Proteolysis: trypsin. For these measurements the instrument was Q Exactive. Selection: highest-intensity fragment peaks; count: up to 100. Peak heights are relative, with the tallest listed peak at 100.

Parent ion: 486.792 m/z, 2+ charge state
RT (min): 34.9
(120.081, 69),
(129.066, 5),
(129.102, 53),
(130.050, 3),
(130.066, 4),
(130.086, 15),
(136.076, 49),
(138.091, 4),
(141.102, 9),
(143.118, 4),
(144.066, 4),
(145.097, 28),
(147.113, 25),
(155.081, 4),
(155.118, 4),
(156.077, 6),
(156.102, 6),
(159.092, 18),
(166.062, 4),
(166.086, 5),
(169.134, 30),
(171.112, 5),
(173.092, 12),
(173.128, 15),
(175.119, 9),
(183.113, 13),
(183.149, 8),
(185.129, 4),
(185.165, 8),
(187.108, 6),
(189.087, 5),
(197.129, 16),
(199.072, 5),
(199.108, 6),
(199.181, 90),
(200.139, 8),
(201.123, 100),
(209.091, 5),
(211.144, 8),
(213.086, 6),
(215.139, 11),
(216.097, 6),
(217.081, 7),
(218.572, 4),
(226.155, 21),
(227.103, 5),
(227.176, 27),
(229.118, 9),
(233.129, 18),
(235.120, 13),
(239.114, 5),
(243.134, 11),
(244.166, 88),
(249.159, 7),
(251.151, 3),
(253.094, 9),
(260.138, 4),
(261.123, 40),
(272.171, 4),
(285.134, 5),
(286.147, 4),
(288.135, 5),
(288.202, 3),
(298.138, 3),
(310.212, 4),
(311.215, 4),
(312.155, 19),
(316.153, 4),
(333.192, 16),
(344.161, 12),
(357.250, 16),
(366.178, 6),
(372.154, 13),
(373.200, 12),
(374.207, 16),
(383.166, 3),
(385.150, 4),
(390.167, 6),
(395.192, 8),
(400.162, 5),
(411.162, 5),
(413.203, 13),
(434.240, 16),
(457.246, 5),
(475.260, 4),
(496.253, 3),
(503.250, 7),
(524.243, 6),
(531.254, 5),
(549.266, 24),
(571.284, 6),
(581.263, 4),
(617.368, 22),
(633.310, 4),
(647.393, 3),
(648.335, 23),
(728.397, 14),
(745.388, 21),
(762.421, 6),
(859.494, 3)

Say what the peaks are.
y1 +K 147.113, y2 +P 244.166, y3 +L 357.250, y5 +PY 617.368, y7 +LE 859.494, b2 +LL 227.176, y1-H2O 129.102, y1-NH3 130.086, y2-H2O 226.155, y6-H2O 728.397, a2 199.181, internal EPY-H2O 372.154, internal PYL 374.207, internal EPY 390.167, internal LEPY 503.250, imm(Y) 136.076

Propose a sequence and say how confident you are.
LLEPYLPK
Certainty: 99%

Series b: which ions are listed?
b2.